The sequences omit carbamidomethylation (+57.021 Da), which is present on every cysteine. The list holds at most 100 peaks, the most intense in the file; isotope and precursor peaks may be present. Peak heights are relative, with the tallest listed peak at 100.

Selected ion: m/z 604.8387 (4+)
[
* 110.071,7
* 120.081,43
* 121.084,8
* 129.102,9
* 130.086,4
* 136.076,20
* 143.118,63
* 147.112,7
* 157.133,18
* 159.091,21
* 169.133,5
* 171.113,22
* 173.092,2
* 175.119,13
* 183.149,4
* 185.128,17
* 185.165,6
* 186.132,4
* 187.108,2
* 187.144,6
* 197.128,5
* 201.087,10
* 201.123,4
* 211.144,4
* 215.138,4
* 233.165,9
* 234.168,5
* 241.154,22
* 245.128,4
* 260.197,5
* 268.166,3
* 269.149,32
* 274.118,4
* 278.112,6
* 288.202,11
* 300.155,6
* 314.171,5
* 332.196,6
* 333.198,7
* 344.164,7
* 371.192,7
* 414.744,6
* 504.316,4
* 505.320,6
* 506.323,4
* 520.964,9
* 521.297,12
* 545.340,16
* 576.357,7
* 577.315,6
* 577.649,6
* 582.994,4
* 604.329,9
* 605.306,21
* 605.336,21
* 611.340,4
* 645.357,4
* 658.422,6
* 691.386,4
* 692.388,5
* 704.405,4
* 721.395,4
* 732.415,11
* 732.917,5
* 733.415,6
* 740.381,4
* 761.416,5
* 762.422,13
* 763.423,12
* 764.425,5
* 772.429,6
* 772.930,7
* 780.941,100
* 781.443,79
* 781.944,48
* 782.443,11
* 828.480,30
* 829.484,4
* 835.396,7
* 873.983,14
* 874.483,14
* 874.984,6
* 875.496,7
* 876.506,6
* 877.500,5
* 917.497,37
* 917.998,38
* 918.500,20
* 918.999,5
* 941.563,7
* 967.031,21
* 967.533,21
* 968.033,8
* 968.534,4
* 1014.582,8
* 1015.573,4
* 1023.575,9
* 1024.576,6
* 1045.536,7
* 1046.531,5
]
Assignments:
175.119 y1
545.340 y5
658.422 y6
1014.582 y9
732.415 y13++
780.941 y14++
520.964 y14+++
873.983 y15++
582.994 y15+++
917.497 y16++
967.031 y17++
1023.575 y18++
171.113 b2
300.155 b3
371.192 b4
772.429 y14-NH3++
143.118 a2
157.133 internal AI-CO
169.133 internal VP-CO
173.092 internal EA-CO
185.128 internal AI
187.108 internal VS
187.144 internal LT-CO
197.128 internal VP
201.087 internal EA
215.138 internal LT
274.118 internal SW
314.171 internal LEA
110.071 imm(H)
159.091 imm(W)
186.132 internal AI 13C
521.297 y14+++ 13C
732.917 y13++ 13C
733.415 y13++ 13C2
772.930 y14-NH3++ 13C
781.443 y14++ 13C
781.944 y14++ 13C2
782.443 y14++ 13C3
874.483 y15++ 13C
874.984 y15++ 13C2
917.998 y16++ 13C
918.500 y16++ 13C2
918.999 y16++ 13C3
967.533 y17++ 13C
968.033 y17++ 13C2
968.534 y17++ 13C3
Putative peptide: GLEAIVSWPGHRVPCVLGVLTR
ID confidence: 99%
Mass error: +2.0 ppm; Matched intensity: 62%; Bond coverage: 12 of 21; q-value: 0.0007; Order taken from the database: G1-L2, G10-V13, P14-V16, G18-T21

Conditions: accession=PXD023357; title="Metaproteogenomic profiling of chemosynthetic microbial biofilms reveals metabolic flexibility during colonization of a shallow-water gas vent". The sample: organism: microbial mat metagenome (Epsilon- and Gammaproteobacteria); material: filamentous microbial biofilm; setting: shallow-water marine gas vent, about 3 m depth; extract: total protein, Laemmli buffer and urea, in-gel trypsin digest; method: label-free nanoLC-MS/MS, C18, Q Exactive HF, data-dependent acquisition. For digestion, trypsin was used.